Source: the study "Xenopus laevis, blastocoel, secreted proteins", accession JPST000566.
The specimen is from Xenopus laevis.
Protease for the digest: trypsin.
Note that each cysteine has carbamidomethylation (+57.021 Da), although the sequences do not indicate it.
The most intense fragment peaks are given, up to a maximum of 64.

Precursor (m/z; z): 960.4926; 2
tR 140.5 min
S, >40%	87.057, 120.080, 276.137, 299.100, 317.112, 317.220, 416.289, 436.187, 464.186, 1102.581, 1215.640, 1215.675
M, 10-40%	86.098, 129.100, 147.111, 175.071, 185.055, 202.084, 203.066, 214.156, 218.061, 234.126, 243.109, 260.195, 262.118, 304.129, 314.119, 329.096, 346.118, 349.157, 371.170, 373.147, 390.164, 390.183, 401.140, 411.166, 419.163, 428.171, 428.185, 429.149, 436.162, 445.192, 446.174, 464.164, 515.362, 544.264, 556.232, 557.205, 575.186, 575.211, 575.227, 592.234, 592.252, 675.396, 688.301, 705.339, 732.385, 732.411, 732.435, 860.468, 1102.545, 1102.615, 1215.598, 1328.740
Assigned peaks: 147.11 -> y1+; 260.20 -> y2+; 317.22 -> y3+; 416.29 -> y4+; 515.36 -> y5+; 675.40 -> y6+; 732.41 -> y7+; 860.47 -> y8+; 1102.58 -> y10+; 1215.64 -> y11+; 1328.74 -> y12+; 203.07 -> b2+; 317.11 -> b3+; 464.19 -> b4+; 592.23 -> b5+; 705.34 -> b6+; 129.10 -> y1-H2O+; 185.06 -> b2-H2O+; 299.10 -> b3-H2O+; 446.17 -> b4-H2O+; 575.21 -> b5-NH3+; 688.30 -> b6-NH3+; 175.07 -> a2+; 436.19 -> a4+; 202.08 -> int(SN); 218.06 -> int(GC); 234.13 -> int(NF-CO); 243.11 -> int(NQ); 262.12 -> int(NF); 276.14 -> int(FQ); 346.12 -> int(QGC); 349.16 -> int(SNF); 371.17 -> int(NQQ); 390.18 -> int(NFQ); 428.19 -> int(NQQG); 445.19 -> int(QGCV); 86.10 -> Imm-L/I; 87.06 -> Imm-N; 120.08 -> Imm-F
Match: DSNFQIINQQGCVVGLK
Confidence: 0.99
Molecular formula: C82H134N24O27S; Cleavages seen: 14 of 16; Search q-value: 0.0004